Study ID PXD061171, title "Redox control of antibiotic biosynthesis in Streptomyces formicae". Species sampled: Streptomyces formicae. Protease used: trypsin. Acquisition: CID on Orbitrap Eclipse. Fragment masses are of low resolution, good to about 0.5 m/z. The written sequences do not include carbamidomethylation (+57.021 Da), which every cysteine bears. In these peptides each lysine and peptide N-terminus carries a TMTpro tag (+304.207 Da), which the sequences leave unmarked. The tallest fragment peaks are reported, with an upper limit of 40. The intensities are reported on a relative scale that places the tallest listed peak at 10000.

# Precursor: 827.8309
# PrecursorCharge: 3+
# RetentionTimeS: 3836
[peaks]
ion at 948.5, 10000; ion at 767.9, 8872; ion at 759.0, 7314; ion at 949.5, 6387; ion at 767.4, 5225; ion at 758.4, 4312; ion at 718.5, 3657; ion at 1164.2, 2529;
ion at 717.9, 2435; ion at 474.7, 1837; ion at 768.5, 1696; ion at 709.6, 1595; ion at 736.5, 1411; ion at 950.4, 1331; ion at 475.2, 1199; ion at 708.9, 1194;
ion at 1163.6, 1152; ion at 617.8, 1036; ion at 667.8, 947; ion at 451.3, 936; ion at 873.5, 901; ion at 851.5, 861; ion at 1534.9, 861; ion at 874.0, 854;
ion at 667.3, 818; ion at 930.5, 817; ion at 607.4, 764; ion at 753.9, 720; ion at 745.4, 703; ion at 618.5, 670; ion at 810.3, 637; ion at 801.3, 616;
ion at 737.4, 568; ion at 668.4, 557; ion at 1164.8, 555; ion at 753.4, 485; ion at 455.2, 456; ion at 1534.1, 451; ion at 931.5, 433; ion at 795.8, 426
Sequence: TAKPVEVTVPDEGVK, 99%
Mods: only the fixed ones; Precursor mass error: +1.5 ppm; Matched intensity: 56%; Organism: Streptomyces formicae; Order taken from the database: T1-K3, P4-E6, G13-V14
Peaks accounted for: 451.3 [y1] | 607.4 [y3] | 736.5 [y4] | 851.5 [y5] | 948.5 [y6] | 474.7 [y6^2+] | 455.2 [b3^2+] | 617.8 [b6^2+] | 667.8 [b7^2+] | 717.9 [b8^2+] | 1534.1 [b9] | 767.9 [b9^2+] | 873.5 [b11^2+] | 930.5 [y6-H2O] | 708.9 [b8-H2O^2+] | 758.4 [b9-H2O^2+] | 737.4 [y4 isotope] | 949.5 [y6 isotope]